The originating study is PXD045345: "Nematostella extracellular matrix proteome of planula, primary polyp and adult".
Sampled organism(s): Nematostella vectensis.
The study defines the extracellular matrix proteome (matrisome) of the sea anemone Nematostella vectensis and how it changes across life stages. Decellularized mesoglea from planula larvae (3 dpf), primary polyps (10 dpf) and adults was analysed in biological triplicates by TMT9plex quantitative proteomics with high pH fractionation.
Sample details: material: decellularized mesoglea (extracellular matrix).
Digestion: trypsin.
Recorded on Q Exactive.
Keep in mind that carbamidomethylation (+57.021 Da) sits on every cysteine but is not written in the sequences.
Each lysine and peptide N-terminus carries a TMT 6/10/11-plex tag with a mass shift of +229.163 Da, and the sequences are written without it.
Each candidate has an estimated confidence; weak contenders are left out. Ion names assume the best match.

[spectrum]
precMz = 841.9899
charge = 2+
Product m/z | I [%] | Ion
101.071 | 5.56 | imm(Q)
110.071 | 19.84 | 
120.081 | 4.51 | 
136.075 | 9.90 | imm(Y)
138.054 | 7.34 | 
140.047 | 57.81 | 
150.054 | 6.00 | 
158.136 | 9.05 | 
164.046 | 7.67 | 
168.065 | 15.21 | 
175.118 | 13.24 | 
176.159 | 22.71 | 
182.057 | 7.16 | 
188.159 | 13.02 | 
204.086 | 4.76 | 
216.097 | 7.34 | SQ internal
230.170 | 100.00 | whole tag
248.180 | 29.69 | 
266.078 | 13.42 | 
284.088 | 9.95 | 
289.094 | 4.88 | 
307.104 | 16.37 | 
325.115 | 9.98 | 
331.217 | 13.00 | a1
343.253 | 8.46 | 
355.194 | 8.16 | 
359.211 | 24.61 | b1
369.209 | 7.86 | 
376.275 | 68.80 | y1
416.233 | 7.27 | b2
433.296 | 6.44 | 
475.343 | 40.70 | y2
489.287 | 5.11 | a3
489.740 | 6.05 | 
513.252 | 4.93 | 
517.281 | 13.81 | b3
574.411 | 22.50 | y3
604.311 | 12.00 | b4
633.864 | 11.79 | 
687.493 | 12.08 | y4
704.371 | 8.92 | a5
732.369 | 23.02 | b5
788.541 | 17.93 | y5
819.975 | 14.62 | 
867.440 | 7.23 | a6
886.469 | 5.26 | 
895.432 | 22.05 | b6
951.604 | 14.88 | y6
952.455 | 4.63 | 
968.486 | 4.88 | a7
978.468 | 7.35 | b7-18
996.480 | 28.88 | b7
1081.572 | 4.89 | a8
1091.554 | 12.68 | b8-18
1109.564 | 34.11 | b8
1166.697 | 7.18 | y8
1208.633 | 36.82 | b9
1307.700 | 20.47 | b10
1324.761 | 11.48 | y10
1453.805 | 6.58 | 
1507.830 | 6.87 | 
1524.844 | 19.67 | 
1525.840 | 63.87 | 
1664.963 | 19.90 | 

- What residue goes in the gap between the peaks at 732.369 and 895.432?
  The gap equals 163.063 and corresponds to tyrosine (Y), which has a residue mass of 163.063.

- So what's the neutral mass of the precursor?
  Result 1681.965 Da; calc: (m/z − 1.00728) × 2.

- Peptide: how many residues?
  11 residues.

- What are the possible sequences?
  EGTSQYTLVVK (0.99)

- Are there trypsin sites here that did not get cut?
  The peptide contains none.

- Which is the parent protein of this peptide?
  Cadherin 1 (A0A4Y6A8A5), residues 550 to 560; the same sequence is also encoded elsewhere (other genes: 1).

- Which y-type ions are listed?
  y1, y2, y3, y4, y5, y6, y8 and y10.

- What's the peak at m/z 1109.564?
  The peak at m/z 1109.564 is assigned to b8, which represents the first 8 residues (EGTSQYTL), charge 1+.